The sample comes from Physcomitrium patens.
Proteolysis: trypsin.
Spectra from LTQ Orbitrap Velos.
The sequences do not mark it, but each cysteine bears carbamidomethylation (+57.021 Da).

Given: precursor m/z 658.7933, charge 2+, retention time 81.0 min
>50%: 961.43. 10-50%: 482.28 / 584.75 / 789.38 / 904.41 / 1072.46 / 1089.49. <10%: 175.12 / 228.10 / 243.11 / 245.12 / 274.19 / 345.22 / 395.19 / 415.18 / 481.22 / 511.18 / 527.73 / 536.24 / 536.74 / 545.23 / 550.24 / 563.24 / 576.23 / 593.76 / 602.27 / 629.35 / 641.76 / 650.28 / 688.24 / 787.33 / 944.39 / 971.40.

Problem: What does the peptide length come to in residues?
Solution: Number of residues: 11.

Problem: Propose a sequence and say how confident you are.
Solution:
  [+42.0106]-ANQGDCFHAVR (high, 99%)

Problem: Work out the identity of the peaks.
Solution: 175.12 = y1, 228.10 = b2, 243.11 = internal NQ, 274.19 = y2, 345.22 = y3, 395.19 = y6^2+, 481.22 = y8^2+, 482.28 = y4, 511.18 = b5-17, 536.24 = y9-18^2+, 536.74 = y9-17^2+, 593.76 = y10-17^2+, 602.27 = y10^2+, 629.35 = y5, 650.28 = precursor-17^2+, 688.24 = b6, 789.38 = y6, 904.41 = y7, 961.43 = y8, 1072.46 = y9-17, 1089.49 = y9

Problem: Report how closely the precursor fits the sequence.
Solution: By calculation the m/z is 658.7937, which means an error of -0.5 ppm.

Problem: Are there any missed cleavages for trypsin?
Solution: There are none.

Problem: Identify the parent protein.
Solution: methionine--tRNA ligase (LOC112290506, A9SRC9), residues 2 to 12.